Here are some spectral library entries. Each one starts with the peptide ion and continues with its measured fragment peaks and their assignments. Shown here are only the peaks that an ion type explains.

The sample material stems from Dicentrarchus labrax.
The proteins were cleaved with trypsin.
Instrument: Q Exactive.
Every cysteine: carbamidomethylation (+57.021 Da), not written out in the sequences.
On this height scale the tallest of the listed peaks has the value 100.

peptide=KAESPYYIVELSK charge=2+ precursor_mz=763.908
129.102	100	y1-H2O
130.086	19	y1-NH3
136.076	52	imm(Y)
147.113	42	y1
234.144	33	y2
347.230	13	y3
424.187	16	internal PYY
476.273	12	y4
575.342	13	y5
952.475	13	b8
1111.607	30	y9
1198.633	14	y10
Conf.: 0.99